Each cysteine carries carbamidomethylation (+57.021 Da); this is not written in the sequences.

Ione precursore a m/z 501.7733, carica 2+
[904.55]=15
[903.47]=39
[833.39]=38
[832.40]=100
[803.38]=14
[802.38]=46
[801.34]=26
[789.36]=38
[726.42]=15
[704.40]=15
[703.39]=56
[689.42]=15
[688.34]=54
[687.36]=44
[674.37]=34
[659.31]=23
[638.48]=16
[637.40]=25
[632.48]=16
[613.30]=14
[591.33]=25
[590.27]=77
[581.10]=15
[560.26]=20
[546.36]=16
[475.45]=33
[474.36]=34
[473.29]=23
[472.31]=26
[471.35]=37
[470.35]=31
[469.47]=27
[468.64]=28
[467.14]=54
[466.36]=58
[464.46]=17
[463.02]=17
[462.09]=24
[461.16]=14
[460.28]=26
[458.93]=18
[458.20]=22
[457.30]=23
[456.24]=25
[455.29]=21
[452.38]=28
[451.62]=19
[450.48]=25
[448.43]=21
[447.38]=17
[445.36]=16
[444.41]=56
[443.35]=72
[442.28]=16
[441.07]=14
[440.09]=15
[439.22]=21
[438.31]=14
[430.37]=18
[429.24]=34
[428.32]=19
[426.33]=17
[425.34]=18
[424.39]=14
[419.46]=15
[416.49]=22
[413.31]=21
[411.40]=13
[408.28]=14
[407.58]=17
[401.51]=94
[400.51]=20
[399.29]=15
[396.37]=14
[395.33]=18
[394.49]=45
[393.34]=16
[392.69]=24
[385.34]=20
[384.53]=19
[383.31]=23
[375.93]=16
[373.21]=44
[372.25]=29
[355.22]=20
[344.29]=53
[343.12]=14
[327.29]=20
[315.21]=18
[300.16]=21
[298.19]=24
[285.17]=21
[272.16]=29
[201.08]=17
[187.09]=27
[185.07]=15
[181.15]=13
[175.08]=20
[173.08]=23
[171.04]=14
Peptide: VAELM(ox)VYR(+6) [high, 99%]
Modifications: oxidation on M5 and a heavy SILAC label on R8; Explained intensity: 24%; Backbone bonds with an ion: 7 of 7; Protein: TELO2-interacting protein 1 homolog (TTI1, O43156); Protein positions: 268-275; Residues the ladder does not order: none
Fragment ions:
181.15 → y1
344.29 → y2
443.35 → y3
590.27 → y4
703.39 → y5
832.40 → y6
903.47 → y7
171.04 → b2
300.16 → b3
413.31 → b4
560.26 → b5
659.31 → b6
272.16 → a3
591.33 → y4 isotope
704.40 → y5 isotope
833.39 → y6 isotope
904.55 → y7 isotope

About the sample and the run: Organism(s): Homo sapiens. Sample conditions: strain: RPE-1; material: cell lysate; extract: GFP nanotrap immunoprecipitation; silac channels: GFP (light), GFP-SNX3 (medium), GFP-SNX12 (heavy). The digesting enzyme was trypsin. The instrument was LTQ Orbitrap Velos, and the fragmentation method was CID. The fragment scans are low resolution (about ±0.5 m/z).